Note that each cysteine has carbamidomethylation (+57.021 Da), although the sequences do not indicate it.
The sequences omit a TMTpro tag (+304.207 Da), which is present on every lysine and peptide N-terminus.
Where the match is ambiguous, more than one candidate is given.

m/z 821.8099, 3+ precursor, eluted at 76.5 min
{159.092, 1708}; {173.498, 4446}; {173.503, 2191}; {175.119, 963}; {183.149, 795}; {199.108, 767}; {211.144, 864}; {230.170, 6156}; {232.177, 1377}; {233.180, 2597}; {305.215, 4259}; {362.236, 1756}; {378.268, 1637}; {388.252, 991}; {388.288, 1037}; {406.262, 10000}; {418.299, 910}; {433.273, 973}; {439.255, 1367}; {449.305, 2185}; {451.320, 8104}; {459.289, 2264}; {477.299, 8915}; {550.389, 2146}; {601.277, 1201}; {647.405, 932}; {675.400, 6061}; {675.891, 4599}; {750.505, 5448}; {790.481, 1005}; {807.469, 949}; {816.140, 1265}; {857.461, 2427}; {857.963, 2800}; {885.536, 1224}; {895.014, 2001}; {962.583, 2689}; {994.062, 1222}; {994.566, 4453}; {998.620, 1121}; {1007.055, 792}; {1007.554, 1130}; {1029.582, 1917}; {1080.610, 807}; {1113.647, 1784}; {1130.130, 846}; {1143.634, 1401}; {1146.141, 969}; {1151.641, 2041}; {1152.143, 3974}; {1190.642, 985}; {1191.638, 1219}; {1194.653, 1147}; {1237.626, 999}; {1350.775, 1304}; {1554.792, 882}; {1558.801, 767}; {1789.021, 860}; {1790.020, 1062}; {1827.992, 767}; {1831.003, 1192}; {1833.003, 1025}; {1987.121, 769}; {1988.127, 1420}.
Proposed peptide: TAPTPLLDTMRPDSLVK
Est. probability: 99%
Error: +0.6 ppm
Bond coverage: 11 of 16
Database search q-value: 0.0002
Measured neutral mass: 2462.408 Da
Order not fixed by the main ion series: P3-T4, P5-L6, T9-R11, S14-L15
Fragment ions:
  451.320 y1 +K
  550.389 y2 +V
  750.505 y4 +SL
  433.273 y5++ +D
  962.583 y6 +P
  1350.775 y9 +TMR
  675.891 y9++
  1789.021 y13
  895.014 y13++
  1987.121 y15 +PT
  994.062 y15++
  1029.582 y16++ +A
  406.262 b1 +T
  477.299 b2 +A
  675.400 b4 +PT
  885.536 b6 +PL
  998.620 b7 +L
  1113.647 b8 +D
  857.461 b13++
  1007.055 b16++ +SLV
  459.289 b2-H2O
  378.268 a1
  449.305 a2
  647.405 a4
  816.140 precursor-NH3+++
  183.149 internal-PL-CO
  199.108 internal-PT
  211.144 internal-PL
  439.255 internal-PLLD
  305.215 intact tag
  857.963 b13++ isotope
  1007.554 b16++ isotope
  1790.020 y13 isotope
  1988.127 y15 isotope

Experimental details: Organism of origin: Rattus norvegicus. Enzyme used for proteolysis: trypsin. MS2 spectra: HCD, acquired on Orbitrap Fusion.